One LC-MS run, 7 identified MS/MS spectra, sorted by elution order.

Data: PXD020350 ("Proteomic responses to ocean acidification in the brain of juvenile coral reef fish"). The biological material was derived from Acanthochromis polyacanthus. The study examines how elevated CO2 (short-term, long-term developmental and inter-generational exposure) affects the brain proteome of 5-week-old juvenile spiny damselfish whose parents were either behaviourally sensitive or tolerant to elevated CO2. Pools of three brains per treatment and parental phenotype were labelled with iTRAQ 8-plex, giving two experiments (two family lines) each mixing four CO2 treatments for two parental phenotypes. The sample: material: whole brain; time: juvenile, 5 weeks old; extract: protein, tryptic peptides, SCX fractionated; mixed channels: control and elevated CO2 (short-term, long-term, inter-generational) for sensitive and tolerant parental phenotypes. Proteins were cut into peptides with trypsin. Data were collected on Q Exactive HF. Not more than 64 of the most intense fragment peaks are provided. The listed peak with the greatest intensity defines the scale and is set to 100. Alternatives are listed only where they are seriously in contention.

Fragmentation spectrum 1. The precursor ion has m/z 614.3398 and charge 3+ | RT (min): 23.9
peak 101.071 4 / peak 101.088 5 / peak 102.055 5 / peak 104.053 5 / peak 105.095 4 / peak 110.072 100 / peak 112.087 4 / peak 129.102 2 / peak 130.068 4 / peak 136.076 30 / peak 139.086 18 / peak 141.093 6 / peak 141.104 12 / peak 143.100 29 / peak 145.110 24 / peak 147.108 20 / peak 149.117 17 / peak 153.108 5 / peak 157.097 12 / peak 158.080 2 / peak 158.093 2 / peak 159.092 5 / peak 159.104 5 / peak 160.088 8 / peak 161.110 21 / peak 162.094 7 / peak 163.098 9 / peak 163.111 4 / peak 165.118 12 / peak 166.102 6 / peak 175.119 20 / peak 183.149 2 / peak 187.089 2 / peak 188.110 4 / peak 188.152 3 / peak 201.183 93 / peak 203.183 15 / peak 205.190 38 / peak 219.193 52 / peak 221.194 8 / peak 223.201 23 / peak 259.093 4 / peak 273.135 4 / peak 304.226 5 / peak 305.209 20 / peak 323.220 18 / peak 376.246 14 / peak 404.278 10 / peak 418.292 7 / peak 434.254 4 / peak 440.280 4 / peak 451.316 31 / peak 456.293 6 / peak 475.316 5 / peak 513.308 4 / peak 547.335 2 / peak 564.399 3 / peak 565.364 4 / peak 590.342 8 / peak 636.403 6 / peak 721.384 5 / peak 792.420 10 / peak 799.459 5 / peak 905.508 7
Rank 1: [iTRAQ8plex]-VADMALHYANK[iTRAQ8plex] - 0.90
Molecular formula: C68[13C]14H133N21[15N]2O22S | Intensity explained: 30% | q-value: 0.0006 | Measured neutral mass: 1839.998 Da
Peak identities: 451.316 [y1+]; 565.364 [y2+]; 636.403 [y3+]; 799.459 [y4+]; 404.278 [b1+]; 475.316 [b2+]; 590.342 [b3+]; 721.384 [b4+]; 792.420 [b5+]; 905.508 [b6+]; 104.053 [imm M]; 110.072 [imm H]; 136.076 [imm Y]; 305.209 [whole tag]

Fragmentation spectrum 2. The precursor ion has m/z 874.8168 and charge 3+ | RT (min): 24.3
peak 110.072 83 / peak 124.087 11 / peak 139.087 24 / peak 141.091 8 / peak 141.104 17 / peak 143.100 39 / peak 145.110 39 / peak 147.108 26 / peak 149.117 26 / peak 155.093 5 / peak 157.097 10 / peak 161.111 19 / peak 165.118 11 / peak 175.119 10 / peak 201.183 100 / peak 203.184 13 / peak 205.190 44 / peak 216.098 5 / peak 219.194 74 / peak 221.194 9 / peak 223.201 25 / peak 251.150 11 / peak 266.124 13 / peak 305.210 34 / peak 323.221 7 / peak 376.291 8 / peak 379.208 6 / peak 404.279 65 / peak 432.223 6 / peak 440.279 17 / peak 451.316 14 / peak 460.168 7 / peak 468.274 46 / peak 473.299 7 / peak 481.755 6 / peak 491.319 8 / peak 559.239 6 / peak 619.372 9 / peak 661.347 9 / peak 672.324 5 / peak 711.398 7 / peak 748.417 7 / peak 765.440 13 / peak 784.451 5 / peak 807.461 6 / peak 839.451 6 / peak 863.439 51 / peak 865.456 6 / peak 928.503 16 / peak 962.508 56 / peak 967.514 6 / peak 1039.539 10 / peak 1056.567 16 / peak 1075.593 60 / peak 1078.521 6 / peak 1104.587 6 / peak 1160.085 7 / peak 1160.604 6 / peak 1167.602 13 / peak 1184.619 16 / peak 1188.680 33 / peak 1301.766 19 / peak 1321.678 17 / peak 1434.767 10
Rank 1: [iTRAQ8plex]-VSQEDVLILHQQYK[iTRAQ8plex]DQA - 0.99
Molecular formula: C102[13C]14H188N30[15N]2O36 | Intensity explained: 48% | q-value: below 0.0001 | Species: Acanthochromis polyacanthus | Measured neutral mass: 2621.429 Da
Peak identities: 765.440 [y4+]; 928.503 [y5+]; 1056.567 [y6+]; 1184.619 [y7+]; 1321.678 [y8+]; 661.347 [y8++]; 1434.767 [y9+]; 404.279 [b1+]; 491.319 [b2+]; 619.372 [b3+]; 748.417 [b4+]; 863.439 [b5+]; 962.508 [b6+]; 1075.593 [b7+]; 1188.680 [b8+]; 1301.766 [b9+]; 1039.539 [y6-NH3+]; 1167.602 [y7-NH3+]; 473.299 [b2-H2O+]; 711.398 [b10-NH3++]; 839.451 [b12-NH3++]; 376.291 [a1+]; 216.098 [SQ internal]; 251.150 [LH internal]; 266.124 [HQ internal]; 379.208 [LHQ internal]; 460.168 [SQED internal]; 110.072 [imm H]; 305.210 [whole tag]

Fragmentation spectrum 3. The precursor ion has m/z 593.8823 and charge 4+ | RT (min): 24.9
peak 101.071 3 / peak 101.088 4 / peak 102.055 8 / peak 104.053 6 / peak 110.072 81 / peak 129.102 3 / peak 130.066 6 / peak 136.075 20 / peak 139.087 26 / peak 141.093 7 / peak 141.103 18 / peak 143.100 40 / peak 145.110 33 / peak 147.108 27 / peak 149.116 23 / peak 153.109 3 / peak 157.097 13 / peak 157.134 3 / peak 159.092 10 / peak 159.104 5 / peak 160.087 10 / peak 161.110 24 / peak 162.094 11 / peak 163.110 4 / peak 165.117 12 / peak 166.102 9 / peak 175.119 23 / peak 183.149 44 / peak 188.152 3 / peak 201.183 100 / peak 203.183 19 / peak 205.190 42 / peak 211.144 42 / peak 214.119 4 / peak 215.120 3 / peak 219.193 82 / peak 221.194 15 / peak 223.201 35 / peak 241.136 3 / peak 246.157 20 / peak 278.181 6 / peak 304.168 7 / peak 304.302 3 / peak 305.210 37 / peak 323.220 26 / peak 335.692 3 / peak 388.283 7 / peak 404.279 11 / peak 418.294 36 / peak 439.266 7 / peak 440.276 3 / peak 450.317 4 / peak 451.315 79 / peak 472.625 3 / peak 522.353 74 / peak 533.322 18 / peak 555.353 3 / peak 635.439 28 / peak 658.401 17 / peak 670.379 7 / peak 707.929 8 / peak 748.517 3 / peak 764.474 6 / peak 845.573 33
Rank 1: [iTRAQ8plex]-LHDK[iTRAQ8plex]VNVIPLIAK[iTRAQ8plex] - 0.99
Molecular formula: C89[13C]21H190N27[15N]3O26 | Intensity explained: 34% | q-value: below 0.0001 | Species: Acanthochromis polyacanthus | Measured neutral mass: 2371.500 Da
Peak identities: 451.315 [y1+]; 522.353 [y2+]; 635.439 [y3+]; 748.517 [y4+]; 845.573 [y5+]; 418.294 [b1+]; 555.353 [b2+]; 278.181 [b2++]; 670.379 [b3+]; 335.692 [b3++]; 658.401 [b6++]; 439.266 [b6+++]; 707.929 [b7++]; 764.474 [b8++]; 110.072 [imm H]; 305.210 [whole tag]

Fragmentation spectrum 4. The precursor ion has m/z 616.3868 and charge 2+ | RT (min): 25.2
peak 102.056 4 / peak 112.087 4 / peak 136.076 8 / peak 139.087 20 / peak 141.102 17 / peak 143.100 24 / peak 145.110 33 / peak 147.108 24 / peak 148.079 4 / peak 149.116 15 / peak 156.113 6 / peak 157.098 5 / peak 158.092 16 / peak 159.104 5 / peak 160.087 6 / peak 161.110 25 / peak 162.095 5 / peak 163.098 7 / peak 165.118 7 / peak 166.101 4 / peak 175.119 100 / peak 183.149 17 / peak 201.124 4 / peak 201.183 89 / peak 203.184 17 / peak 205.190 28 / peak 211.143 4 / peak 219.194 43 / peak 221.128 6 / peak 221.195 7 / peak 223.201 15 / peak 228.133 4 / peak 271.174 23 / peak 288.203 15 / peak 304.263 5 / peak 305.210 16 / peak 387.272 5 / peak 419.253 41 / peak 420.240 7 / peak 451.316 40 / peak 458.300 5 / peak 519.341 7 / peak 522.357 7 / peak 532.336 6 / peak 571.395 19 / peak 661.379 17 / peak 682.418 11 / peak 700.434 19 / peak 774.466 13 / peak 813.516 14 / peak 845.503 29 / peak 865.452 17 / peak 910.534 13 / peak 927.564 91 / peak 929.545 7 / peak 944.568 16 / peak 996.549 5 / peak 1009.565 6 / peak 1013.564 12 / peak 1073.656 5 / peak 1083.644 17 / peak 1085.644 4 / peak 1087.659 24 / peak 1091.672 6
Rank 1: [iTRAQ8plex]-NIELAVIR - 0.99
Molecular formula: C48[13C]7H98N15[15N]O15 | Intensity explained: 34% | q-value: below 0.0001 | Measured neutral mass: 1230.759 Da
Peak identities: 175.119 [y1+]; 288.203 [y2+]; 387.272 [y3+]; 458.300 [y4+]; 571.395 [y5+]; 700.434 [y6+]; 813.516 [y7+]; 419.253 [b1+]; 532.336 [b2+]; 661.379 [b3+]; 774.466 [b4+]; 845.503 [b5+]; 944.568 [b6+]; 158.092 [y1-NH3+]; 271.174 [y2-NH3+]; 682.418 [y6-H2O+]; 102.056 [imm E]; 112.087 [imm R-NH3]; 305.210 [whole tag]

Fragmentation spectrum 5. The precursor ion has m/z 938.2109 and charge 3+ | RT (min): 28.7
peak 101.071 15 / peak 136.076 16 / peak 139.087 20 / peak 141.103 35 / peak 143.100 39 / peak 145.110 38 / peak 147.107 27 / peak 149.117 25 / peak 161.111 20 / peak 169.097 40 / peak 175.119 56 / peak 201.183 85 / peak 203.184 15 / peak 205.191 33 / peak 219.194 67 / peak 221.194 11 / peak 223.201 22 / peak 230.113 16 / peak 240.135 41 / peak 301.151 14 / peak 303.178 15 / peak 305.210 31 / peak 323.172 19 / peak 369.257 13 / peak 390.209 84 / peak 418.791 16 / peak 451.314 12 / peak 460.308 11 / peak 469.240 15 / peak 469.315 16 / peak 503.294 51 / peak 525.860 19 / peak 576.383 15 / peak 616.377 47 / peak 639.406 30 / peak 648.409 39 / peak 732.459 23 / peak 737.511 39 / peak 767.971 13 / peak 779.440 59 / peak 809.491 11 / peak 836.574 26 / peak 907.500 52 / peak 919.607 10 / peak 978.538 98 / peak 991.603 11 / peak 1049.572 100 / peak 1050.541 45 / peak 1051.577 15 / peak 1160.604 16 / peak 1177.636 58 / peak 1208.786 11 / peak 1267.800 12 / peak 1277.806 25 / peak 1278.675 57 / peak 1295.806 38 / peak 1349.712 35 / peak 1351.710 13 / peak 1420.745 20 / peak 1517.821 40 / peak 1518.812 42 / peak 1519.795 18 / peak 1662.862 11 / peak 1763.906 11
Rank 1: [iTRAQ8plex]-K[iTRAQ8plex]VTITGSPAATQAAQYLISQR - 0.99
Molecular formula: C110[13C]14H210N34[15N]2O37 | Intensity explained: 71% | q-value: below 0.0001 | Measured neutral mass: 2811.611 Da
Peak identities: 175.119 [y1+]; 303.178 [y2+]; 390.209 [y3+]; 503.294 [y4+]; 616.377 [y5+]; 779.440 [y6+]; 907.500 [y7+]; 978.538 [y8+]; 1049.572 [y9+]; 1177.636 [y10+]; 1278.675 [y11+]; 1349.712 [y12+]; 1420.745 [y13+]; 1517.821 [y14+]; 737.511 [b1+]; 369.257 [b1++]; 836.574 [b2+]; 418.791 [b2++]; 469.315 [b3++]; 525.860 [b4++]; 576.383 [b5++]; 1208.786 [b6+]; 1295.806 [b7+]; 648.409 [b7++]; 732.459 [b9++]; 767.971 [b10++]; 1160.604 [y10-NH3+]; 919.607 [b3-H2O+]; 460.308 [b3-H2O++]; 1277.806 [b7-H2O+]; 639.406 [b7-H2O++]; 809.491 [b11-H2O++]; 141.103 [PA-CO internal]; 169.097 [PA internal]; 230.113 [TQ internal]; 240.135 [PAA internal]; 301.151 [ATQ internal]; 469.240 [PAATQ internal]; 101.071 [imm Q]; 136.076 [imm Y]; 305.210 [whole tag]; 1518.812 [y14+ isotope]

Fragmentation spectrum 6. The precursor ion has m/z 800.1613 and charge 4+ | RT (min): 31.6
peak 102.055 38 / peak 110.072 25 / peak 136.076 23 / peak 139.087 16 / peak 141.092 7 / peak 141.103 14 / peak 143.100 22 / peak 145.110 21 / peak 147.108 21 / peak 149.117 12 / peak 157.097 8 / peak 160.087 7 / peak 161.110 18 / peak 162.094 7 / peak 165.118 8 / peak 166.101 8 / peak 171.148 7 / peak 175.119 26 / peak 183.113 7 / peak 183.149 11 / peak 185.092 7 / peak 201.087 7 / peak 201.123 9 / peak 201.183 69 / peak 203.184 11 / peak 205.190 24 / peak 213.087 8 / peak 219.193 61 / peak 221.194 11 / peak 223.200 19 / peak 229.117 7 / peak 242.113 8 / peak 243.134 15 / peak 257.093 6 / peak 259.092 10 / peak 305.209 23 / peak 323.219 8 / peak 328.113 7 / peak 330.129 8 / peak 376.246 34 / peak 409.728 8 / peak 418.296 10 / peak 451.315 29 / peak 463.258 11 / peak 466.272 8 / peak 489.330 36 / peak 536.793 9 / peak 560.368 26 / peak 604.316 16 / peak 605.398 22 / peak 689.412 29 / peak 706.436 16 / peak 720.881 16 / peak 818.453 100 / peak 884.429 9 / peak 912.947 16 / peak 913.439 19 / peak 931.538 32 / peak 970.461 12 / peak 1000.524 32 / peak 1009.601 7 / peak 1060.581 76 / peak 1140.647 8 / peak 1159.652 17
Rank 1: [iTRAQ8plex]-AIAEEIEVVDGPDDNGEMFTRPGK[iTRAQ8plex] - 0.99
Molecular formula: C124[13C]14H221N35[15N]2O47S | Intensity explained: 45% | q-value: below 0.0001 | Species: Acanthochromis polyacanthus | Measured neutral mass: 3196.616 Da
Peak identities: 451.315 [y1+]; 605.398 [y3+]; 1009.601 [y6+]; 1140.647 [y7+]; 720.881 [y10++]; 884.429 [y13++]; 912.947 [y14++]; 970.461 [y15++]; 376.246 [b1+]; 489.330 [b2+]; 560.368 [b3+]; 689.412 [b4+]; 818.453 [b5+]; 931.538 [b6+]; 1060.581 [b7+]; 1159.652 [b8+]; 328.113 [PDD internal]; 330.129 [AEE internal]; 102.055 [imm E]; 305.209 [whole tag]

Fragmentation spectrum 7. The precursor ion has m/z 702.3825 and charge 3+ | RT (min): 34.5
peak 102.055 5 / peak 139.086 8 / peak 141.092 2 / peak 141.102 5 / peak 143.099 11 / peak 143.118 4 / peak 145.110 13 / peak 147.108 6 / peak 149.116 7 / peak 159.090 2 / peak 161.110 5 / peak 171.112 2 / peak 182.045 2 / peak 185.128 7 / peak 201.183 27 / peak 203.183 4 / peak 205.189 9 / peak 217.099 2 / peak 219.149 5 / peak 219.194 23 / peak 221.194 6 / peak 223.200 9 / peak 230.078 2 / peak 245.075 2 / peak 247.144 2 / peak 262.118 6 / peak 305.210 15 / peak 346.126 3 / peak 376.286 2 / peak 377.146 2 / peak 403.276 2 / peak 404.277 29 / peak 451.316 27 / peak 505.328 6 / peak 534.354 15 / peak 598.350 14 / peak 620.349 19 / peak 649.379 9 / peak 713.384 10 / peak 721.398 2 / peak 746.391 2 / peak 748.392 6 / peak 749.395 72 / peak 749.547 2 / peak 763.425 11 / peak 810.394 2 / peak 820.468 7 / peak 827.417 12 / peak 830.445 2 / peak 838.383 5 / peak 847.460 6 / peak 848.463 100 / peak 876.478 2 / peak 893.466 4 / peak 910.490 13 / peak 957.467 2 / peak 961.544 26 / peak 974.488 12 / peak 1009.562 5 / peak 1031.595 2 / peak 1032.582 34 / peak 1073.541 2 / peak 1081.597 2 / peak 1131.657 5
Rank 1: [iTRAQ8plex]-VTDEVIAVFNDM[Oxidation]K[iTRAQ8plex] - 0.99
Molecular formula: C79[13C]14H153N21[15N]2O29S | Intensity explained: 73% | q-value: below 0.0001 | Measured neutral mass: 2104.126 Da
Peak identities: 451.316 [y1+]; 598.350 [y2+]; 713.384 [y3+]; 827.417 [y4+]; 974.488 [y5+]; 1073.541 [y6+]; 404.277 [b1+]; 505.328 [b2+]; 620.349 [b3+]; 749.395 [b4+]; 848.463 [b5+]; 961.544 [b6+]; 1032.582 [b7+]; 1131.657 [b8+]; 534.354 [y2-CH4SO+]; 649.379 [y3-CH4SO+]; 763.425 [y4-CH4SO+]; 810.394 [y4-NH3+]; 910.490 [y5-CH4SO+]; 957.467 [y5-NH3+]; 1009.562 [y6-CH4SO+]; 830.445 [b5-H2O+]; 376.286 [a1+]; 721.398 [a4+]; 820.468 [a5+]; 143.118 [AV-CO internal]; 171.112 [AV internal]; 185.128 [IA internal]; 219.149 [VF-CO internal]; 230.078 [ND internal]; 245.075 [DE internal]; 247.144 [VF internal]; 262.118 [FN internal]; 377.146 [FND internal]; 102.055 [imm E]; 305.210 [whole tag]